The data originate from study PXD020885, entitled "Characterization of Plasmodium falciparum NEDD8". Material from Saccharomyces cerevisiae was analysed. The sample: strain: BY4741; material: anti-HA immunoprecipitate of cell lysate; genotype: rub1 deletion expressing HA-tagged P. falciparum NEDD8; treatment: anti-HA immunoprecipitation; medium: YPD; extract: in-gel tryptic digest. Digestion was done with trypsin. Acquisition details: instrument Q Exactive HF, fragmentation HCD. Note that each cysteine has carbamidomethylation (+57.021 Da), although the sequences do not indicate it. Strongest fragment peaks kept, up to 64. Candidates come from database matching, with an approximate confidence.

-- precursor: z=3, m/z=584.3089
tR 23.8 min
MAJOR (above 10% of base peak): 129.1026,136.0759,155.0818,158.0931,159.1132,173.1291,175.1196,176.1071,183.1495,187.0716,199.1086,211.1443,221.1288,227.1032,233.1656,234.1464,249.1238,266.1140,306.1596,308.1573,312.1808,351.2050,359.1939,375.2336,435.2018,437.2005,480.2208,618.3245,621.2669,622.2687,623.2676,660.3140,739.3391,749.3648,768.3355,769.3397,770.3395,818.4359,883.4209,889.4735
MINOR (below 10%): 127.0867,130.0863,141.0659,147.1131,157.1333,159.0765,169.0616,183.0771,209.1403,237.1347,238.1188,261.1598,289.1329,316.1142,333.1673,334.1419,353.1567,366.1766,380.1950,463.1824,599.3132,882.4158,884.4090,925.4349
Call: HVNEPTAIASLQDTVR
Confidence: 99%
Modifications: none
Monoisotopic mass: 1749.9010 Da
Error: +2.2 ppm
Intensity explained: 17%
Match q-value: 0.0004
Protein match: Glutamate synthase [NADH] (GLT1, Q12680)
Location: 869-884
Taxon: Saccharomyces cerevisiae
Explained peaks: y1-NH3 at 158.09, y1 at 175.12, a2 at 209.14, b2 at 237.13, b3-H2O at 333.17, b7-H2O 2+ at 366.18, y3 at 375.23, b4 at 480.22, y5 at 618.32, b6-H2O at 660.31, b7 at 749.36, y7 at 818.44, y8 at 889.47